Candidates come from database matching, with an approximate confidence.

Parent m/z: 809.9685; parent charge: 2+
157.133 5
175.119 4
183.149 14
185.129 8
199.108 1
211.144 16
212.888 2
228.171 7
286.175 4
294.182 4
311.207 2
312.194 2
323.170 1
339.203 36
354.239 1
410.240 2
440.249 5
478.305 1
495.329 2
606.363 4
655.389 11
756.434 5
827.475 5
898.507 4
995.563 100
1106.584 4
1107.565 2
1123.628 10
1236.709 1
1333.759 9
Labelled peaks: {"157.133": "a2", "175.119": "y1", "183.149": "internal PL-CO", "185.129": "b2", "199.108": "internal TP", "211.144": "internal PL", "286.175": "b3", "294.182": "internal LTP-H2O", "312.194": "internal LTP", "339.203": "internal PLQ", "410.240": "internal LQPA", "440.249": "internal TPLQ", "478.305": "b5-H2O", "606.363": "b6-H2O", "655.389": "y6", "756.434": "y7", "827.475": "y8", "898.507": "y9", "995.563": "y10", "1106.584": "y11-NH3", "1123.628": "y11", "1236.709": "y12", "1333.759": "y13"}
Proposed peptide: ALTPLQPAATPAAQIR [very strong]
Mods: none
Chemical formula: C72H123N21O21
Calculated monoisotopic mass: 1617.9202 Da
Error: +1.4 ppm
Protein match: Elongation factor 4 (lepA, A0AAJ5VDQ4)

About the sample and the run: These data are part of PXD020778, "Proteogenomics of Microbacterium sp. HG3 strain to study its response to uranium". The specimen is from Microbacterium sp. Recorded for this sample: strain: HG3. Protein digestion was performed with trypsin. Data were collected on Q Exactive HF.